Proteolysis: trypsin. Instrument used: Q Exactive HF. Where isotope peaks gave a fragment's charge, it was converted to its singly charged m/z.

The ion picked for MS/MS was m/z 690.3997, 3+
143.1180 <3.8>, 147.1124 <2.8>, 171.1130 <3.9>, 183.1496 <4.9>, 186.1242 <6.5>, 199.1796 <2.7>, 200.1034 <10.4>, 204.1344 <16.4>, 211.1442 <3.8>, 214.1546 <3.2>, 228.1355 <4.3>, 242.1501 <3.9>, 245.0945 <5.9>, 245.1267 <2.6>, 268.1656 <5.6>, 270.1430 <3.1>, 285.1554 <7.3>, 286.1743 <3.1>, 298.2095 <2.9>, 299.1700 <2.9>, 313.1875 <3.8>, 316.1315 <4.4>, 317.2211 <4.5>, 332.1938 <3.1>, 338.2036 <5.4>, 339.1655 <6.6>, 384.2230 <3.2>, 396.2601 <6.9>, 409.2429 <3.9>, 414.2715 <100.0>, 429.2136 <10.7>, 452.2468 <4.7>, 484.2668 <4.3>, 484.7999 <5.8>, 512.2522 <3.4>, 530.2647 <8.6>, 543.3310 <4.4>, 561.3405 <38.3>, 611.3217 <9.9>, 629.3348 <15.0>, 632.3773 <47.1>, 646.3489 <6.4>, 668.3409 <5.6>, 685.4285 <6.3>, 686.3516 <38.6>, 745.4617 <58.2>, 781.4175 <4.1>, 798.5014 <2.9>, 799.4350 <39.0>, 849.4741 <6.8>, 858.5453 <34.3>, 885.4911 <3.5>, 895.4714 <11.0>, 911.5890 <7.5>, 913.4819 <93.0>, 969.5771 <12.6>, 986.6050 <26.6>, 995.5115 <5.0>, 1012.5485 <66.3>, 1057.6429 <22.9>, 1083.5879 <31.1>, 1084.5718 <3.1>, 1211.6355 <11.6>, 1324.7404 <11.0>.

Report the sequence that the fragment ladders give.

Converting the precursor at m/z 690.3997 (3+) to neutral mass gives 2068.177 Da.

y series, reading in from the C-terminus, initial value water plus a proton (19.018):
y1 147.1124: +128.0946 = K
y2 204.1344: +57.0220 = G
y3 317.2211: +113.0867 = L/I
y4 414.2715: +97.0504 = P
y5 561.3405: +147.0690 = F
y6 632.3773: +71.0368 = A
y7 745.4617: +113.0844 = L/I
y8 858.5453: +113.0836 = L/I
y9 986.6050: +128.0597 = Q
y10 1057.6429: +71.0379 = A
Difference between MH+ and the last y ion: 1011.54 = an unresolved gap

The b ladder begins at 1.007 (a proton) and is read from the N-terminus:
b2 245.0945: +244.0872 = a gap that may be D + E, or M(+15.99) + P (this step gives no order)
b3 316.1315: +71.0370 = A
b4 429.2136: +113.0821 = L/I
b5 530.2647: +101.0511 = T
b6 629.3348: +99.0701 = V
b7 686.3516: +57.0168 = G
b8 799.4350: +113.0834 = L/I
b9 913.4819: +114.0469 = N
b10 1012.5485: +99.0666 = V
b11 1083.5879: +71.0394 = A
b12 1211.6355: +128.0476 = Q

What the steps support is [244.0872]ALTVGLNVAQLLAFPLGK; they leave the rest open. Read L as L or I.

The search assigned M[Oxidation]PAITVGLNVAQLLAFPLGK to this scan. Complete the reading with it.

M[Oxidation]P accounts for the 244.0872 gap (calc. 244.088).
Total: 2068.175 Da calculated, 2068.177 Da from the precursor.

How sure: 98%
Fragment annotation:
mz,ion
414.2715,y4
913.4819,b9
1012.5485,b10
745.4617,y7
632.3773,y6
799.4350,b8
686.3516,b7
561.3405,y5
858.5453,y8
1083.5879,b11
986.6050,y9
1057.6429,y10
204.1344,y2
629.3348,b6
969.5771,y9-NH3
1211.6355,b12
895.4714,b9-H2O
1324.7404,b13
429.2136,b4
200.1034,AQ internal
611.3217,b6-H2O
530.2647,b5
285.1554,GLN internal
396.2601,y4-H2O
186.1242,y2-H2O
245.0945,b2
268.1656,PLG internal
668.3409,b7-H2O
183.1496,PL-CO internal
317.2211,y3
316.1315,b3
228.1355,LN internal
171.1130,GL internal
242.1501,QL internal
313.1875,AQL internal
211.1442,PL internal
143.1180,GL-CO internal
885.4911,a9
512.2522,b5-H2O
214.1546,QL-CO internal
384.2230,VGLN internal
286.1743,AIT internal
299.1700,VAQ internal
147.1124,y1
245.1267,FP internal